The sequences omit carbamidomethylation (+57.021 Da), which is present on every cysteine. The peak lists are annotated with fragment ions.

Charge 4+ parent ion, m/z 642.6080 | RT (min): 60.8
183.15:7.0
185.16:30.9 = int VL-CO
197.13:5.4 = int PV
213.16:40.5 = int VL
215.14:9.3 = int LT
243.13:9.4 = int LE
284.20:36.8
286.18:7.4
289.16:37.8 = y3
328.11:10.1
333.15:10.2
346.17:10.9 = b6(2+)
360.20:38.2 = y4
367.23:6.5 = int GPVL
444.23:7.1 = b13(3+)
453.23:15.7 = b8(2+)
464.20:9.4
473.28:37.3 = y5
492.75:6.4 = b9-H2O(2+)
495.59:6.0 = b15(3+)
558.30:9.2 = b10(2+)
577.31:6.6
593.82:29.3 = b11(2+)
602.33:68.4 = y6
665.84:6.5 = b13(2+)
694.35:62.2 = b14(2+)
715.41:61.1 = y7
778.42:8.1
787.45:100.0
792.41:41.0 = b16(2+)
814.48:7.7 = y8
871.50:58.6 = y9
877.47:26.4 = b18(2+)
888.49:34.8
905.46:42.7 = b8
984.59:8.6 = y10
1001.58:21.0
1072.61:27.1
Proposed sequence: NARPHDLTPLASGGPVLGVLEIAGGR (very strong, 99%)
Elemental formula: C112H187N35O34
Share of listed intensity explained: 71%
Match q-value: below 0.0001
Organism: Caulobacter vibrioides
Observed mass: 2566.403 Da
Residues the ladder does not order: N1-D6, L7-T8, P9-L10, S12-G13, G24-R26

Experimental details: The analysed material came from Caulobacter vibrioides. Sample details: strain: NA1000 derivative; material: cells; extract: anti-FLAG co-immunoprecipitation after formaldehyde crosslinking. Protease used: trypsin. Acquisition details: instrument Q Exactive Plus, fragmentation HCD.